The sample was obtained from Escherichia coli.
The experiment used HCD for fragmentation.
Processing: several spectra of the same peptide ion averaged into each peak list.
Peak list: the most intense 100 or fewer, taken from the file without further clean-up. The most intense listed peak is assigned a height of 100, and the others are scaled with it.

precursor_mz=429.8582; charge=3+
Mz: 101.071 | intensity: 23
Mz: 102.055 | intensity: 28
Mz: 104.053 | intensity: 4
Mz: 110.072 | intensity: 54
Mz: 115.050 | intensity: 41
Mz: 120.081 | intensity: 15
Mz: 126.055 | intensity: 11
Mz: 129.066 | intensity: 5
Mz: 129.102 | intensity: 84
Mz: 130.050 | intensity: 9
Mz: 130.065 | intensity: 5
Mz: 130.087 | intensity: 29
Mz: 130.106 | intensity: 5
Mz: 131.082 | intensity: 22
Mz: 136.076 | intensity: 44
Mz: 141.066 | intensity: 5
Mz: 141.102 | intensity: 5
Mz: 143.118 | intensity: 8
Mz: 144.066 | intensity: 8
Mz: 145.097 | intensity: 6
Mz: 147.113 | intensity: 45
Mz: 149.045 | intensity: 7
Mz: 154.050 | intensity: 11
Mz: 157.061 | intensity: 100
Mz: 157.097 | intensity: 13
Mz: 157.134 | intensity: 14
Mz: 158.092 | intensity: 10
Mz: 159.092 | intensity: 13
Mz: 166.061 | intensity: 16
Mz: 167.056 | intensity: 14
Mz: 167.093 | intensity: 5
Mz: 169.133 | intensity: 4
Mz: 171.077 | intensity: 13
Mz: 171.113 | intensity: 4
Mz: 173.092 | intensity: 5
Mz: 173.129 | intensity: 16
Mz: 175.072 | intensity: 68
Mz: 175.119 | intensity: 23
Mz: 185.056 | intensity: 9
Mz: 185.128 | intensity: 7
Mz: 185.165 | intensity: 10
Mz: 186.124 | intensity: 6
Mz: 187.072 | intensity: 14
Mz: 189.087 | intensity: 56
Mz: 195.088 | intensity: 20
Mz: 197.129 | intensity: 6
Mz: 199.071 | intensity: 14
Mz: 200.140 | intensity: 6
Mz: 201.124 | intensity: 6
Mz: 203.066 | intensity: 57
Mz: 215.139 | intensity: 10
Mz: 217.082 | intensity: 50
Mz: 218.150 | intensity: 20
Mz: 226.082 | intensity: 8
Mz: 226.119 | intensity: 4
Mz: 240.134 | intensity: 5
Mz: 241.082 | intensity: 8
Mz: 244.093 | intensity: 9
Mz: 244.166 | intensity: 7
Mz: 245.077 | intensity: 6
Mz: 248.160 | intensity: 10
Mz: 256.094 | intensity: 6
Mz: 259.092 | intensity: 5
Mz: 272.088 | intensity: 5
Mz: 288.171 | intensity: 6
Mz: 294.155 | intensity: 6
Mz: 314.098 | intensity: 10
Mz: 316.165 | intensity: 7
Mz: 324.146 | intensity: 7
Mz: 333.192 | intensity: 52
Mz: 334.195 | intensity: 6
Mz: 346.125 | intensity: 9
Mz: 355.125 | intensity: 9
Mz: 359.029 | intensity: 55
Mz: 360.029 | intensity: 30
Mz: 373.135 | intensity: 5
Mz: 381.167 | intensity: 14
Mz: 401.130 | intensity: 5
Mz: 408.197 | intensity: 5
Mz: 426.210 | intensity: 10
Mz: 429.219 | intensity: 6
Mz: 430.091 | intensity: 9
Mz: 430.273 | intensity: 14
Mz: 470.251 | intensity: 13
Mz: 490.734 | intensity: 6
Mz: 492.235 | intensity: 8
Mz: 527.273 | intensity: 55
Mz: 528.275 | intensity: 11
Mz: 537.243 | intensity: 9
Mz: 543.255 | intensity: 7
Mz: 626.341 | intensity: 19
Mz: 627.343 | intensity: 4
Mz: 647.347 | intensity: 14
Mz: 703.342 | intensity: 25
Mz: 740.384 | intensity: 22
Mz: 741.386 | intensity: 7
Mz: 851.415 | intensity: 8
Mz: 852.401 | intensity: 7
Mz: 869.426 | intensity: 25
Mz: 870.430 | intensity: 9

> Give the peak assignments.
147.113 [y1 +K], 333.192 [y2 +W], 470.251 [y3 +H], 527.273 [y4 +G], 626.341 [y5 +V], 740.384 [y6 +N], 869.426 [y7 +E], 543.255 [y9^2 +SE], 203.066 [b2 +SD], 129.102 [y1-H2O], 130.087 [y1-NH3], 316.165 [y2-NH3], 851.415 [y7-H2O], 852.401 [y7-NH3], 426.210 [y7-H2O^2], 490.734 [y8-H2O^2], 185.056 [b2-H2O], 272.088 [b3-H2O], 401.130 [b4-H2O], 175.072 [a2], 294.155 [int VGH], 346.125 [int SEE], 355.125 [int EEN-H2O], 373.135 [int EEN], 381.167 [int GHW], 408.197 [int NVGH], 102.055 [immonium E], 110.072 [immonium H], 159.092 [immonium W], 334.195 [y2 13C], 528.275 [y4 13C], 627.343 [y5 13C], 741.386 [y6 13C], 870.430 [y7 13C]

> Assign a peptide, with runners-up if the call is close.
SDSEENVGHWK
Probability: 0.99

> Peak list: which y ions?
y1, y2, y3, y4, y5, y6, y7 and y9.

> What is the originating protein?
Probable deoxycholate-binding periplasmic protein YgiS (ygiS, Q46863), residues 450 to 460.

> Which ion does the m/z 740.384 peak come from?
At m/z 740.384 the ion is y6, which denotes the last 6 residues (NVGHWK), charge 1+.